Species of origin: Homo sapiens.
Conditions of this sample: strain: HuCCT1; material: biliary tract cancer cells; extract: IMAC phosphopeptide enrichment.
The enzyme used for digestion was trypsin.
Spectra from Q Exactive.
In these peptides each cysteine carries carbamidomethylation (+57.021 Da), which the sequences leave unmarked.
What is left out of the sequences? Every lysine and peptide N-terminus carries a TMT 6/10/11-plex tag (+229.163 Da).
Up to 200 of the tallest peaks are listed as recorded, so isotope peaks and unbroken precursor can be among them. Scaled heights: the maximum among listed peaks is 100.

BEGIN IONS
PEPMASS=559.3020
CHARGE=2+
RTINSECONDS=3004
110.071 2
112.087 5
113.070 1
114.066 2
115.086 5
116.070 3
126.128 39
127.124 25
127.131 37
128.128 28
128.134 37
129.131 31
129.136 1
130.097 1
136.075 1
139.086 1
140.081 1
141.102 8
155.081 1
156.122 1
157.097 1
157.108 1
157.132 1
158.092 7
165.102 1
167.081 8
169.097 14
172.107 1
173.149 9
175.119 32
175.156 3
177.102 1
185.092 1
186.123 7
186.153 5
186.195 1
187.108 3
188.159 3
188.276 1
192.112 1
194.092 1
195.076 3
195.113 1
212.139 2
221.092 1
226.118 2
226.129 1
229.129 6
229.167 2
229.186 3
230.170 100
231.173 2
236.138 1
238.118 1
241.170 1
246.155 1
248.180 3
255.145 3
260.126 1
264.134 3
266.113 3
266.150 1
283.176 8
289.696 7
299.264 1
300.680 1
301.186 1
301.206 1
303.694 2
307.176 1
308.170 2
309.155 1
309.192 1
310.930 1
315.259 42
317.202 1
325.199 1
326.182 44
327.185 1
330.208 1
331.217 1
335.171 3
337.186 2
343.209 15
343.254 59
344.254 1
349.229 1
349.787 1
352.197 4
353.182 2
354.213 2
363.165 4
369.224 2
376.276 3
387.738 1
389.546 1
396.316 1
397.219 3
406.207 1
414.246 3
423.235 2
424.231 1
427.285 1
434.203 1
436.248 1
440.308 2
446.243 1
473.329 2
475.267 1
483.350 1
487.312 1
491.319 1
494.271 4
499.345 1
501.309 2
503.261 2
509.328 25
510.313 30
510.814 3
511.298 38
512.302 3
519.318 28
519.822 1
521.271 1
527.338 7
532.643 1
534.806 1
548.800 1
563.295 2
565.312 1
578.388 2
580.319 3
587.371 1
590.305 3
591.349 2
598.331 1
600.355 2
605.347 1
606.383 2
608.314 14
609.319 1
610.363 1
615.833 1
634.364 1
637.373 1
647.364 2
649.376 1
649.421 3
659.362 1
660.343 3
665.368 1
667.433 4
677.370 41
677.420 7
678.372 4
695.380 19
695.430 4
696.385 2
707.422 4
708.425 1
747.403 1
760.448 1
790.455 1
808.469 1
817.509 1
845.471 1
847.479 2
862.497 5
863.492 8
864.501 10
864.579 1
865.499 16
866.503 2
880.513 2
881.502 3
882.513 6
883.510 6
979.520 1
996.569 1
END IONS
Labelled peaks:
* 175.119 = y1
* 246.155 = y2
* 343.209 = y3
* 414.246 = y4
* 511.298 = y5
* 343.254 = b1
* 440.308 = b2
* 157.108 = y1-H2O
* 158.092 = y1-NH3
* 229.129 = y2-NH3
* 325.199 = y3-H2O
* 326.182 = y3-NH3
* 397.219 = y4-NH3
* 494.271 = y5-NH3
* 580.319 = y6-H3PO4
* 677.370 = y7-H3PO4
* 509.328 = b3-H3PO4
* 606.383 = b4-H3PO4
* 677.420 = b5-H3PO4
* 315.259 = a1
* 510.313 = parent-H3PO4++
* 141.102 = internal PA-CO
* 169.097 = internal PA
* 266.150 = internal PAP
* 337.186 = internal PAPA
* 112.087 = R-NH3 immonium
* 230.170 = whole tag
* 126.128 = reporter ion
* 127.124 = reporter ion
* 127.131 = reporter ion
* 128.128 = reporter ion
* 128.134 = reporter ion
* 129.131 = reporter ion
* 129.136 = reporter ion
* 231.173 = whole tag M+1
* 327.185 = y3-NH3 M+1
* 344.254 = b1 M+1
* 510.814 = parent-H3PO4++ M+1
* 512.302 = y5 M+1
* 678.372 = y7-H3PO4 M+1
Putative peptide: LPS[Phospho]PAPAR (confident)
Molecular formula: C44[13C]4H82N12[15N]O15P
Calculated mass: 1116.5896 Da
Error: -0.1 ppm
Bond coverage: 7 of 7
From protein: MICAL-like protein 2 (MICALL2, Q8IY33)
Position in protein: 141-148
Measured neutral mass: 1116.589 Da
Residues the ladder does not order: none